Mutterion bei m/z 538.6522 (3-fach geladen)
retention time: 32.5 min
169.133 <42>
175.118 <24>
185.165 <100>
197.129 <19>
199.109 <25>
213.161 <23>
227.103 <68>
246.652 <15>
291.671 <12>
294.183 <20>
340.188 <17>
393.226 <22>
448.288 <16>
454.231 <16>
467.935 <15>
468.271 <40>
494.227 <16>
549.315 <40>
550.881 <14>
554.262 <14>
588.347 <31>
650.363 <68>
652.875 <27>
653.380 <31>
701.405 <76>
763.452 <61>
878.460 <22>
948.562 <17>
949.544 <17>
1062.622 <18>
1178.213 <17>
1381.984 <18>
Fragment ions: 175.118 -> y(1); 185.165 -> a(2); 199.109 -> int. PE-28; 213.161 -> b(2); 227.103 -> int. PE; 246.652 -> y(4)(2+); 340.188 -> int. LPE; 393.226 -> y(3); 454.231 -> int. PELN; 467.935 -> y(13)(3+); 549.315 -> y(5); 588.347 -> y(11)(2+); 650.363 -> y(6); 652.875 -> y(12)(2+); 653.380 -> y(12)(2+) 13C; 701.405 -> y(13)(2+); 763.452 -> y(7); 948.562 -> y(9); 1062.622 -> y(10)
Candidate: VLPELNGKLTGVAFR
Assignment confidence: confident, 99%
Modifications: none | Elemental formula: C74H124N20O20 | Theoretical neutral mass: 1612.9301 Da | Precursor mass error: +2.9 ppm | Matched intensity: 72% | Bonds covered: 11 of 14 | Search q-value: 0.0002 | Precursor neutral mass: 1612.935 Da | Stretches of unproven order: V1-L2, G7-K8, A13-F14

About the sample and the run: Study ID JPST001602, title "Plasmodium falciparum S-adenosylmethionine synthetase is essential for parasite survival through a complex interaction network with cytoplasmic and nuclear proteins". Conditions of this sample: organism: Plasmodium falciparum; strain: NF54; extract: streptavidin pull-down of biotinylated proteins; method: nanoLC-MS/MS Orbitrap Exploris 480 DDA positive mode. Proteolysis: trypsin. Fragmented using HCD.